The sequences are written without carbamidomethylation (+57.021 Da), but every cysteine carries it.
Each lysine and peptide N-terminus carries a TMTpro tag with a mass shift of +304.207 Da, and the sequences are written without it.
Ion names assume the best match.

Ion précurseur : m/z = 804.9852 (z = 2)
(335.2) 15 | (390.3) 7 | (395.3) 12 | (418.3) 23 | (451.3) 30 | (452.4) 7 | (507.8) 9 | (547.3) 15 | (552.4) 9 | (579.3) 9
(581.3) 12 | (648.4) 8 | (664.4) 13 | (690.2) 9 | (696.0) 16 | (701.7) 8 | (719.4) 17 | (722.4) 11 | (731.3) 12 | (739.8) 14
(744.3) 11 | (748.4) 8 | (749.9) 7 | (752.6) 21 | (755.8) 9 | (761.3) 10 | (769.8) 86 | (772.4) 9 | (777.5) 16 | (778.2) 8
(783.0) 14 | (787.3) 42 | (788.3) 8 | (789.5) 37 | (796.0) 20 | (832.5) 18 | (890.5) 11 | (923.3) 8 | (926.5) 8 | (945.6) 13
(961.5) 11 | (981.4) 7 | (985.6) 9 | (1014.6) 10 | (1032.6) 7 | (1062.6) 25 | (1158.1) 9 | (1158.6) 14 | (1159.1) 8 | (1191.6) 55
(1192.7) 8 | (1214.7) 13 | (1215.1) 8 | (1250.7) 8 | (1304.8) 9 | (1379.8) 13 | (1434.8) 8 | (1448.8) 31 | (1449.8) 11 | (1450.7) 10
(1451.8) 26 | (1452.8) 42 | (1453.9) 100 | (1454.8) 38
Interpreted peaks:
- 390.3: a1
- 418.3: b1
- 547.3: b2
- 648.4: b3
- 664.4: y6
- 719.4: b4
- 777.5: y7
- 796.0: parent-H2O^2+
- 832.5: b5
- 890.5: y8
- 945.6: b6
- 961.5: y9
- 1014.6: b7-H2O
- 1032.6: b7
- 1062.6: y10
- 1191.6: y11
- 1192.7: y11 M+1
- 1250.7: b9
- 1434.8: b11
Best hit: IETALLSFALAR
Confidence: 99%
Alternative assignments: none in contention
Modifications: only the fixed ones; Elemental formula: C68[13C]7H126N16[15N]2O20; Monoisotopic mass: 1607.9571 Da; Precursor mass error: -0.8 ppm; Bond coverage: 9 of 11; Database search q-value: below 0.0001; Protein: Long-chain-fatty-acid--CoA ligase (KY5_3549, A0A291QAP2); Protein positions: 83-94

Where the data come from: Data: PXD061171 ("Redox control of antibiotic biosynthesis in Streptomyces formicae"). organism=Streptomyces formicae. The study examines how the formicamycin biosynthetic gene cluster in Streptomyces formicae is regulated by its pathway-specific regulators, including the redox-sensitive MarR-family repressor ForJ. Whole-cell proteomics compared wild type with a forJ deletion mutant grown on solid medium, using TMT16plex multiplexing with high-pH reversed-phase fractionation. The sample: material: whole-cell biomass; medium: SFM agar; time: 5 days growth. Digestion enzyme: trypsin. Acquisition details: instrument Orbitrap Eclipse, fragmentation CID. Fragments were measured at unit resolution, so match them within 0.5 m/z.